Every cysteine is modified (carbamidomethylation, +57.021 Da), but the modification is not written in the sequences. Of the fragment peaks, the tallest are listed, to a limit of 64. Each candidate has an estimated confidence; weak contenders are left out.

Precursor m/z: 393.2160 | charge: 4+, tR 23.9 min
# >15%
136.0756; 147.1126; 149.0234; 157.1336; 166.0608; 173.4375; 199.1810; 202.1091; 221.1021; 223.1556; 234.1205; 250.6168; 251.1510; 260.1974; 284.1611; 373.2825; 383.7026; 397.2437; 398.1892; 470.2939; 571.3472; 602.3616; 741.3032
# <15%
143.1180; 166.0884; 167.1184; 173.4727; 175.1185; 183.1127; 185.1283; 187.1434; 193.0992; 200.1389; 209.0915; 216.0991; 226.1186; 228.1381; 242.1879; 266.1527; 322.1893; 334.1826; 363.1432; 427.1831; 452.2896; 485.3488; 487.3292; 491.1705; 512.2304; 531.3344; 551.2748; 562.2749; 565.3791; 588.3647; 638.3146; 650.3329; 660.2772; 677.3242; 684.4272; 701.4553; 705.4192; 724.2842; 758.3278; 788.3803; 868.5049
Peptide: LHM[+15.9949]NNDKLTNLLK
P(correct): 0.99
PTMs: oxidation on M3
Elemental formula: C67H116N20O21S
Error: +0.3 ppm
Explained intensity: 41%
Cleavages seen: 10 of 12
From protein: DNA polymerase III, beta subunit (dnaN, D5RFT5)
Residues: 261-273
Precursor neutral mass: 1568.835 Da
Order not fixed by the main ion series: L1-H2, N5-D6
Assigned peaks: 147.11 y1 | 251.15 b2 | 260.20 y2 | 398.19 b3 | 223.16 a2 | 470.29 y4-NH3 | 571.35 y5-NH3 | 373.28 y3 | 741.30 b6 | 242.19 y2-H2O | 512.23 b4 | 684.43 y6-NH3 | 562.27 b5-CH4SO | 724.28 b6-NH3 | 701.46 y6 | 588.36 y5 | 187.14 y3++ | 487.33 y4

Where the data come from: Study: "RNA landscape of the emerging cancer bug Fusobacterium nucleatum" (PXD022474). This sample is of Fusobacterium nucleatum subsp. nucleatum ATCC 23726 origin. Conditions of this sample: strain: ATCC 23726. enzyme=trypsin. Acquired on Orbitrap Fusion with HCD.